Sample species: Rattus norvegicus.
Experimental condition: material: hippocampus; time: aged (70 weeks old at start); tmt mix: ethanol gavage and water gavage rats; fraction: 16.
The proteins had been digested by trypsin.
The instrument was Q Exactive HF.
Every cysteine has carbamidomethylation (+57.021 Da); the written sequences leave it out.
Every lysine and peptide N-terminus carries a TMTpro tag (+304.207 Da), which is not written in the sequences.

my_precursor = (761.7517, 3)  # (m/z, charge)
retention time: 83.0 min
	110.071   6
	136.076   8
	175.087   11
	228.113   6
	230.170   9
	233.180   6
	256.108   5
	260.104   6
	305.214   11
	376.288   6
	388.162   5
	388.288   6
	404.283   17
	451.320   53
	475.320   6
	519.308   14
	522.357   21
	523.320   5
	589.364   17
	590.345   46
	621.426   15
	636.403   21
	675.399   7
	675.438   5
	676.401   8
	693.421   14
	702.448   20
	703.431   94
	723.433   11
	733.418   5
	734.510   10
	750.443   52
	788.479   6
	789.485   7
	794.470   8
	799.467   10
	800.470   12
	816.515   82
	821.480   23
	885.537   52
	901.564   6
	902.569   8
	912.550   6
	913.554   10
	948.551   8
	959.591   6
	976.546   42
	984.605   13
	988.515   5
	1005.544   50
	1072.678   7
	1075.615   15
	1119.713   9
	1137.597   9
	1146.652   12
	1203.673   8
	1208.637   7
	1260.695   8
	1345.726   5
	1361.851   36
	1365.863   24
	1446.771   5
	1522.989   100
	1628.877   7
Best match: VDAILCVAGGW[Oxidation]AGGNAK
Confidence in the match: leaning, 75%
Not ruled out: none of these (doubtful, 25%)
Fragment annotation:
| m/z | ion |
|---|---|
| 260.104 | internal CV |
| 305.214 | whole tag |
| 376.288 | a1 |
| 388.162 | internal CVAG |
| 404.283 | b1 |
| 451.320 | y1 |
| 519.308 | b2 |
| 522.357 | y2 |
| 590.345 | b3 |
| 636.403 | y3 |
| 675.438 | a4 |
| 676.401 | y4-17 |
| 693.421 | y4 |
| 703.431 | b4 |
| 733.418 | y5-17 |
| 750.443 | y5 |
| 816.515 | b5 |
| 821.480 | y6 |
| 948.551 | a6 |
| 976.546 | b6 |
| 1075.615 | b7 |
| 1137.597 | y9 |
| 1146.652 | b8 |
| 1203.673 | b9 |
| 1208.637 | y10 |
| 1260.695 | b10 |